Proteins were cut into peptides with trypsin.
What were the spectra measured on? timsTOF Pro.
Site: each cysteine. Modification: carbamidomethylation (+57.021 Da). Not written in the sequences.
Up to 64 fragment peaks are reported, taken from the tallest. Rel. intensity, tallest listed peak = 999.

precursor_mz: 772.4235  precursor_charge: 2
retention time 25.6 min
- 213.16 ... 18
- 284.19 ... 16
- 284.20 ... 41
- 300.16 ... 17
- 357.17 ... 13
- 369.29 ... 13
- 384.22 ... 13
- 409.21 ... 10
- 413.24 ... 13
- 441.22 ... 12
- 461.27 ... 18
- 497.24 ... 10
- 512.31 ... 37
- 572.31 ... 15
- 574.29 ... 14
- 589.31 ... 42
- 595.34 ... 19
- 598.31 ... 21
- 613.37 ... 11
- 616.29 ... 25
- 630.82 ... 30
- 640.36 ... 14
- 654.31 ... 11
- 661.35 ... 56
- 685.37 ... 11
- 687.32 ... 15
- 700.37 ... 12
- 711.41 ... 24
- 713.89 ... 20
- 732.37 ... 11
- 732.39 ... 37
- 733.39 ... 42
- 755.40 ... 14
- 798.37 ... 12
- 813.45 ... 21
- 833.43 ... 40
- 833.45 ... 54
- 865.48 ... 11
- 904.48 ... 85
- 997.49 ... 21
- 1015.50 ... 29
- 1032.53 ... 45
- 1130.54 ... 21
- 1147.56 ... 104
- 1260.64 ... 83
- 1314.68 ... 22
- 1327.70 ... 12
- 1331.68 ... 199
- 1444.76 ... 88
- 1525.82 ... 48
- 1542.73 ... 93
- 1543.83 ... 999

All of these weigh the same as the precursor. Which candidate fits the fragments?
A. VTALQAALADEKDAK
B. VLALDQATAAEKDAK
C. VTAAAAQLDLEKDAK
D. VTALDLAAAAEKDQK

B
The counts of b and y ions that match are 2 for A, 17 for B, 2 for C and 1 for D.

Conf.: firm, 99%
Interpreted peaks: 461.27 (y4), 661.35 (y6), 732.39 (y7), 833.43 (y8), 904.48 (y9), 1032.53 (y10), 1147.56 (y11), 574.29 (y11^2+), 1260.64 (y12), 630.82 (y12^2+), 1331.68 (y13), 1444.76 (y14), 213.16 (b2), 284.20 (b3), 512.31 (b5), 640.36 (b6), 711.41 (b7), 572.31 (y5-H2O), 1015.50 (y10-NH3), 1130.54 (y11-NH3), 713.89 (y14-H2O^2+), 865.48 (b9-H2O), 1543.83 (precursor), 300.16 (int(ALD)), 413.24 (int(LALD))